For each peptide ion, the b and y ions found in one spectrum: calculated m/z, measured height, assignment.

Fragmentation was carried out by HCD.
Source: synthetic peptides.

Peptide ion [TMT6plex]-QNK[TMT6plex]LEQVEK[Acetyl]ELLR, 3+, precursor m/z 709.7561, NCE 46
<peaks>
175.119|1000 y1
288.203|140 y2
358.229|360 b1
401.287|470 y3
415.268|260 b3²⁺
471.810|130 b4²⁺
472.272|130 b2
530.330|100 y4
536.332|480 b5²⁺
600.361|660 b6²⁺
649.895|180 b7²⁺
700.435|390 y5
714.417|290 b8²⁺
799.469|90 b9²⁺
829.478|150 y6
863.991|40 b10²⁺
885.520|40 y12²⁺
928.546|120 y7
1056.605|140 y8
1071.656|60 b5
1185.647|110 y9
1199.715|40 b6
1298.731|80 y10
1427.826|40 b8
</peaks>

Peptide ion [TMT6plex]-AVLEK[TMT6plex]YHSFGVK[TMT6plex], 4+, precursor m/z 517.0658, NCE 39
<peaks>
301.207|140 b1
376.276|590 y1
400.276|230 b2
433.932|40 b7³⁺
462.943|60 b8³⁺
475.344|130 y2
500.334|1000 b5²⁺
513.360|240 b3
530.973|40 b10³⁺
532.366|520 y3
581.865|830 b6²⁺
642.402|160 b4
650.395|80 b7²⁺
679.434|260 y4
766.466|220 y5
903.525|30 y6
999.660|20 b5
</peaks>

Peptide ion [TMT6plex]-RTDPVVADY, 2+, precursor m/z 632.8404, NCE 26
<peaks>
182.081|100 y1
297.108|120 y2
350.203|10 b4²⁺
368.145|30 y3
399.737|130 b5²⁺
449.271|270 b6²⁺
467.214|30 y4
484.790|230 b7²⁺
542.303|1000 b8²⁺
602.346|700 b3
663.335|320 y6
798.467|80 b5
897.536|110 b6
968.573|80 b7
1083.600|40 b8
</peaks>

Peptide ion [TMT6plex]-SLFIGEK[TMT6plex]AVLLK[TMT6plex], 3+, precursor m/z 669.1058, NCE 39
<peaks>
317.202|580 b1
376.276|1000 y1
430.286|570 b2
489.360|520 y2
565.407|190 y6²⁺
577.355|750 b3
602.444|480 y3
617.384|380 b7²⁺
629.929|50 y7²⁺
652.903|450 b8²⁺
658.439|320 y8²⁺
690.439|270 b4
701.512|250 y4
702.437|410 b9²⁺
714.981|130 y9²⁺
747.460|170 b5
758.979|330 b10²⁺
772.549|300 y5
788.516|170 y10²⁺
815.521|110 b11²⁺
845.058|110 y11²⁺
876.503|220 b6
1233.761|40 b7
1304.798|40 b8
1315.871|80 y8
1403.866|40 b9
</peaks>

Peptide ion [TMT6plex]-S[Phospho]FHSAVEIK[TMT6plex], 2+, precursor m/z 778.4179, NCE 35
<peaks>
376.276|1000 y1
397.169|120 b1
489.360|410 y2
506.803|60 y7²⁺
618.402|470 y3
717.471|240 y4
788.508|240 y5
875.540|360 y6
1012.599|140 y7
1159.667|100 y8
</peaks>